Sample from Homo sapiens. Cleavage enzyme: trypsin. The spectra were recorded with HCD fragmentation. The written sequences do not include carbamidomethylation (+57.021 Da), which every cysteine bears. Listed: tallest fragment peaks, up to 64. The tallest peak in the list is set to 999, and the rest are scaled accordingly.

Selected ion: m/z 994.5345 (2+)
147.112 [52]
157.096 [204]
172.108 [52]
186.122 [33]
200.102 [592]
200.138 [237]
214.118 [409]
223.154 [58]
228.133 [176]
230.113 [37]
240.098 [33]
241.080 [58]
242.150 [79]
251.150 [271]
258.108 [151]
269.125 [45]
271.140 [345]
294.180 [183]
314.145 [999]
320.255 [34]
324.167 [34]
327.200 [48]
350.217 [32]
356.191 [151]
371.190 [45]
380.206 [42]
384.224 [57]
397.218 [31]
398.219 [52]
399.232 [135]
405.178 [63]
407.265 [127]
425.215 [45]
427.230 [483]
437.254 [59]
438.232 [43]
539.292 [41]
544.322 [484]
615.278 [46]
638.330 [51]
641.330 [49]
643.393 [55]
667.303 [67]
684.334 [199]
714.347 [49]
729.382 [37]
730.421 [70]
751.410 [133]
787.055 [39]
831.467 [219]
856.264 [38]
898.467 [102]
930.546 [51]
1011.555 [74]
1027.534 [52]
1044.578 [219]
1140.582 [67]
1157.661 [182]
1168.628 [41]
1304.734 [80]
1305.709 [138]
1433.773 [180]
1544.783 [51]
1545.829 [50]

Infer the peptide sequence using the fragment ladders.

The neutral mass calculated from the precursor m/z 994.5345 and charge 2+ is 1987.054 Da.

From the C-terminus, the y series, with water plus one proton (19.018) as its origin:
y1 147.112: +128.094 = K
y2 294.180: +147.068 = F
y3 407.265: +113.085 = L/I
y4 544.322: +137.057 = H
y5 643.393: +99.071 = V
y6 730.421: +87.028 = S
y7 831.467: +101.046 = T
y8 930.546: +99.079 = V
y9 1044.578: +114.032 = N
y10 1157.661: +113.083 = L/I
y11 1304.734: +147.073 = F
y12 1433.773: +129.039 = E
The gap from the last y ion to the whole peptide (MH+) is 554.29, which corresponds to a gap of unknown composition

Beginning at a proton (1.007), read the b ions from the N-terminus:
b2 200.102: +199.095 = a gap (could be A + Q, in either order)
b3 314.145: +114.043 = N
b4 427.230: +113.085 = L/I
b6 684.334: +257.104 = a gap (could be A + W, or E + Q, in either order)

Given the precursor mass, the b ion at 427.230 and the y ion at 1433.773 break bonds that are 128.07 apart: Q

Partial sequence: [199.095]NLQEFLNVTSVHLFK. I and L are not distinguished.

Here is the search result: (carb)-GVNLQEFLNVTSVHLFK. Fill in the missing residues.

The gap of 199.095 is (carb)-GV, calculated 199.096.
Its calculated mass is 1987.053 Da, and the precursor gives 1987.054.

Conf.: 0.99
Assigned peaks: 314.145 b3, 200.102 b2, 544.322 y4, 427.230 b4, 214.118 internal VN, 251.150 internal HL, 200.138 internal NL-CO, 1044.578 y9, 831.467 y7, 684.334 b6, 294.180 y2, 1157.661 y10, 1433.773 y12, 228.133 internal NL, 356.191 internal NLQ, 258.108 internal QE, 399.232 a4, 407.265 y3, 1304.734 y11, 242.150 internal LQ, 730.421 y6, 667.303 b6-NH3, 405.178 internal QEF, 223.154 internal HL-CO, 643.393 y5, 398.219 internal HLF, 147.112 y1, 172.108 a2, 930.546 y8, 327.200 internal VNL, 425.215 internal TSVH, 371.190 internal LQE, 230.113 internal QE-CO, 324.167 internal SVH, 186.122 internal VN-CO, 240.098 internal QE-H2O, 350.217 internal VHL